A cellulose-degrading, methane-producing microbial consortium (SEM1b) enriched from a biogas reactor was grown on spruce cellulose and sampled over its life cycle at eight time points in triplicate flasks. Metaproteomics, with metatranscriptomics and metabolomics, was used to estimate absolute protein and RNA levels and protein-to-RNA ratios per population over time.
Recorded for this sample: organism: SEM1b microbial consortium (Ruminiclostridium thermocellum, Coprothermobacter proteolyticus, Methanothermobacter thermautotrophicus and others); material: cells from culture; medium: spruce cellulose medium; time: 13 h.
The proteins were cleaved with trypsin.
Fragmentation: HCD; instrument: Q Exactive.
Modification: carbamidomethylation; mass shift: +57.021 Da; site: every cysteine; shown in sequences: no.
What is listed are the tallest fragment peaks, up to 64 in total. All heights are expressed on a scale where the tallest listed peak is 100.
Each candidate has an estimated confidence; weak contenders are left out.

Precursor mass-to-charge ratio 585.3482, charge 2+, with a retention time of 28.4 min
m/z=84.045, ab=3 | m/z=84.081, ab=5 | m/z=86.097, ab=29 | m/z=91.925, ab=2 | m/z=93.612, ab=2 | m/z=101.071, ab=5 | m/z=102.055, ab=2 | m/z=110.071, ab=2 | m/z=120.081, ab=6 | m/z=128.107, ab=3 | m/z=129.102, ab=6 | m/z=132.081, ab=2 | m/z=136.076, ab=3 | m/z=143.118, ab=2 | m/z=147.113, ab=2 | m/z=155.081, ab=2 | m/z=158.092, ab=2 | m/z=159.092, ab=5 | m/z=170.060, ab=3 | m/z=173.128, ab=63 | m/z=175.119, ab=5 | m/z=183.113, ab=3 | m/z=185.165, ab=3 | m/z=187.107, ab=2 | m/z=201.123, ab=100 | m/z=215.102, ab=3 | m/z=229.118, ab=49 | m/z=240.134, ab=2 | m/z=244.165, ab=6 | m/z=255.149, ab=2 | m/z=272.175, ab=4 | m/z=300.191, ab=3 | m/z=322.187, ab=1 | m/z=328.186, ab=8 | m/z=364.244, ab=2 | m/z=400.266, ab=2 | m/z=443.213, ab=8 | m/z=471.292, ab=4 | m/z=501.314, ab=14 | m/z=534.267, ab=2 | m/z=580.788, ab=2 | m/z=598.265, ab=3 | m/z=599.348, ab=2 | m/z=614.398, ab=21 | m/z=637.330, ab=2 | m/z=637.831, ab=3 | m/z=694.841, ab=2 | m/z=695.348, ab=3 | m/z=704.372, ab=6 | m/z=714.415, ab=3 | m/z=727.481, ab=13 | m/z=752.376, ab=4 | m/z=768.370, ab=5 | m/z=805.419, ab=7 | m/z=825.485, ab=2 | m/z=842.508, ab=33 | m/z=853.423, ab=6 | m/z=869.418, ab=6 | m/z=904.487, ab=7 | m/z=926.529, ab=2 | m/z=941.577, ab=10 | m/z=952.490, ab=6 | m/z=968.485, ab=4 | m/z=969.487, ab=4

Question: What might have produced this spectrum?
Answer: {"DLVDILTRPK": "confident"}

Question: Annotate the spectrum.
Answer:
mz,ion
84.081,immonium K-NH3
86.097,immonium L/I
129.102,y1-H2O
147.113,y1
187.107,internal-VD-CO
201.123,a2
215.102,internal-VD
229.118,b2
244.165,y2
300.191,a3
328.186,b3
364.244,y6(2+)
400.266,y3
443.213,b4
471.292,y8(2+)
501.314,y4
614.398,y5
727.481,y6
825.485,y7-NH3
842.508,y7
926.529,b8
941.577,y8
Likely interfering peptide: TVVTGIEM[Oxidation]FR, 2+, precursor 584.81. Ions: y1 175.119, y2 322.187, y4 598.265, y6 768.370, y7 869.418, y8 968.485